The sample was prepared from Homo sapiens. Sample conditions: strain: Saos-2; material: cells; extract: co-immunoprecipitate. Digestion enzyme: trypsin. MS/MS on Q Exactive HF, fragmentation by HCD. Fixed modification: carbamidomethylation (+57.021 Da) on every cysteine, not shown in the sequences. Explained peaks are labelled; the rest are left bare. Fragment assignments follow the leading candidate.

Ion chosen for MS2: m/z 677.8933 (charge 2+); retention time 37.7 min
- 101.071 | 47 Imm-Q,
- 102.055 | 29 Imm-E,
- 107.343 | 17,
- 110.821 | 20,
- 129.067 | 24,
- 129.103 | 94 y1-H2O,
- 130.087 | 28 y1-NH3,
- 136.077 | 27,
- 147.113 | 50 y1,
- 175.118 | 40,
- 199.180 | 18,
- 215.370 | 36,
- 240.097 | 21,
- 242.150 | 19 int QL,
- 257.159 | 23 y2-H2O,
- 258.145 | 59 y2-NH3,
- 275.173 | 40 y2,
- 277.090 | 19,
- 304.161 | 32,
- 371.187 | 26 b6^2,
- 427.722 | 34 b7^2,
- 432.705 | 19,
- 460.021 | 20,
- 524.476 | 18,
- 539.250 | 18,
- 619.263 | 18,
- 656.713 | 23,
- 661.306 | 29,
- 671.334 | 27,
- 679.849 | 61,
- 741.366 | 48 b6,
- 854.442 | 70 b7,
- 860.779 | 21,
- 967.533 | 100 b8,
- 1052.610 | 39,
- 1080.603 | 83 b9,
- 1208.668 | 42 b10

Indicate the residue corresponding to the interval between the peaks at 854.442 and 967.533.
Subtraction gives 113.091, which matches the residue mass of leucine or isoleucine (L/I) (113.084).

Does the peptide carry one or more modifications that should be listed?
Nope.

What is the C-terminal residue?
Lysine, K.

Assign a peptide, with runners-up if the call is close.
RAQQEQLLLQK, near certain

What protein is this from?
PALM2-AKAP2 fusion protein (PALM2AKAP2, Q9Y2D5), residues 503 to 513.

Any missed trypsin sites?
Missed cleavage count: 1; located after R1.